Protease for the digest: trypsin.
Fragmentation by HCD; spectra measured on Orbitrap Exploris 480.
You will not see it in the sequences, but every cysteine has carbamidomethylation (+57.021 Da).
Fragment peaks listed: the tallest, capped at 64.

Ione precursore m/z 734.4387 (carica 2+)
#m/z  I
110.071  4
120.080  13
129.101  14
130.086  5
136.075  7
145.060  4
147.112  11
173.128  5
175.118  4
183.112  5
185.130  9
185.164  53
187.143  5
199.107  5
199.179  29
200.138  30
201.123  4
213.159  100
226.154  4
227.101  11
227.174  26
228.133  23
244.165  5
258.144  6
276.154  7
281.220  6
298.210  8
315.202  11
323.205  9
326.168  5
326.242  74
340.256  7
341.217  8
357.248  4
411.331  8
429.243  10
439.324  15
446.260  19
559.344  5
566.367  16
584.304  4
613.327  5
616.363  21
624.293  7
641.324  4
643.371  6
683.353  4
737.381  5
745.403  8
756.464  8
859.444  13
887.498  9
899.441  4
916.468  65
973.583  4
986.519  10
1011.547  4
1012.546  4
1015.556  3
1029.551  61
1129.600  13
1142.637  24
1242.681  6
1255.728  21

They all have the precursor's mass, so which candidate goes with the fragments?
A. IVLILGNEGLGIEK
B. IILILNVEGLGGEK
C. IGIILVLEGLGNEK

Final answer: A, IVLILGNEGLGIEK.

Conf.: 99%
Fragment assignments: y1 at 147.112, y2 at 276.154, y4 at 446.260, y5 at 559.344, y6 at 616.363, y7 at 745.403, y8 at 859.444, y9 at 916.468, y10 at 1029.551, y11 at 1142.637, y12 at 1255.728, b2 at 213.159, b3 at 326.242, b4 at 439.324, y1-H2O at 129.101, y1-NH3 at 130.086, y2-H2O at 258.144, y9-NH3 at 899.441, y10-H2O at 1011.547, a2 at 185.164, a4 at 411.331, int. LI-CO at 199.179, int. LI at 227.174, int. LIL at 340.256, y10-H2O M+1 at 1012.546
Probably mixed in: NLINQMLTINPAK [z=2] - b2 at 228.133, y3 at 315.202, b3 at 341.217, y4 at 429.243, y6 at 643.371, y8 at 887.498, y9 at 1015.556, y10 at 1129.600, y11 at 1242.681